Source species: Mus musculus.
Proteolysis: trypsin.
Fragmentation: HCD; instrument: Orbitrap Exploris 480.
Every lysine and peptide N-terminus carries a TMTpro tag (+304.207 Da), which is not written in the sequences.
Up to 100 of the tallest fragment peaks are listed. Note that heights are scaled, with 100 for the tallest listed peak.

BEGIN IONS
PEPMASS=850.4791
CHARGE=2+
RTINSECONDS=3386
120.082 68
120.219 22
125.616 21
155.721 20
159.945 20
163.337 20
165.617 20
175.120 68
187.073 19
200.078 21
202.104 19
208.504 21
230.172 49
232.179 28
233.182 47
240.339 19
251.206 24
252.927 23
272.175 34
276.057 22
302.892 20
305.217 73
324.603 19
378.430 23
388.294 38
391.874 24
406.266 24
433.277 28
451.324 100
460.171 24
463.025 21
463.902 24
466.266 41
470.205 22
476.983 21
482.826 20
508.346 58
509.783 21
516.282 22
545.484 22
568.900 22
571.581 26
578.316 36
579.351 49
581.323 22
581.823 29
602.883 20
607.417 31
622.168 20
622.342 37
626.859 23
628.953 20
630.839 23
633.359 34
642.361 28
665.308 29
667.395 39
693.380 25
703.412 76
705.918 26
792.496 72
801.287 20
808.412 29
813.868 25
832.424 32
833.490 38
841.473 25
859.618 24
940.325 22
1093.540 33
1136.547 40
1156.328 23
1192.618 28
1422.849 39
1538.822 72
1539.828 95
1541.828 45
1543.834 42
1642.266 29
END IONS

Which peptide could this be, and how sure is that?
TSEADEGVVGK, 0.99

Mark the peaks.
y1 451.324
tag ion 305.217
y2 508.346
b3 622.342
b8 1093.540
y3 607.417
b5 808.412
b9 1192.618
precursor-H2O^2 841.473
b4 693.380
b1 406.266